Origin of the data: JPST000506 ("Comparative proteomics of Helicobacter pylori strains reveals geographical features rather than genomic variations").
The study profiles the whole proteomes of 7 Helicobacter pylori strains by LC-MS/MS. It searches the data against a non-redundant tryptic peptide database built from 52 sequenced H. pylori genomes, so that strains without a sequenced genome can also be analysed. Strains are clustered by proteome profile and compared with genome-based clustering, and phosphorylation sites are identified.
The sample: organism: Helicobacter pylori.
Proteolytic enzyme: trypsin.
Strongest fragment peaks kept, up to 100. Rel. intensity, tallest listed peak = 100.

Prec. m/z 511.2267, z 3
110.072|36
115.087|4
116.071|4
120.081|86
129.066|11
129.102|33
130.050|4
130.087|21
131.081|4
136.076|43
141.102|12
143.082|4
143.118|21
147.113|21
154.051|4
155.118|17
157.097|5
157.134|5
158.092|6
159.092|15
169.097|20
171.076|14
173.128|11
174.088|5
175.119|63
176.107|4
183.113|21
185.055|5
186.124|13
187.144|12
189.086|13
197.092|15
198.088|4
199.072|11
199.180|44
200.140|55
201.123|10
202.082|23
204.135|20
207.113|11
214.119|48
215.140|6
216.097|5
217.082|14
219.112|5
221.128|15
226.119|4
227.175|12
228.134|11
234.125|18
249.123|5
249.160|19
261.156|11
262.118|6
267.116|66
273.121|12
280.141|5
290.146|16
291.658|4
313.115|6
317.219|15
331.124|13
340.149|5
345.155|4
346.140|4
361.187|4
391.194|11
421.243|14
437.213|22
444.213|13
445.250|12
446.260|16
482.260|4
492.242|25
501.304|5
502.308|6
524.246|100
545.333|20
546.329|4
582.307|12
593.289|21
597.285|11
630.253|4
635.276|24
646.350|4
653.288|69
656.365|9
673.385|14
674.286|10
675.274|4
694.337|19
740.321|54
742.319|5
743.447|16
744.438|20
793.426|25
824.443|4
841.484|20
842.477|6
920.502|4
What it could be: {"VNFTDNTSESFDR": "firm"}
PTMs: none
Theoretical neutral mass: 1530.6587 Da
Precursor mass error: -0.3 ppm
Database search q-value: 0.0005
Observed mass: 1530.658 Da
Stretches of unproven order: V1-N2, T4-T7
Marked peaks: y4 524.25 | immonium F 120.08 | y5 653.29 | y1 175.12 | y6 740.32 | b2 214.12 | y5-H2O 635.28 | y3 437.21 | y2 290.15 | b2-NH3 197.09 | a2 186.12 | y2-NH3 273.12 | y1-NH3 158.09 | y3 2+ 219.11 | b3 361.19
Looks chimeric with: NSEIM[Oxidation]TPAQVELGK, 3+, precursor 511.59. Ions: y1 147.11 | b2 202.08 | y2 204.14 | y3 317.22 | b3 331.12 | y4 446.26 | y5 545.33 | y6 673.39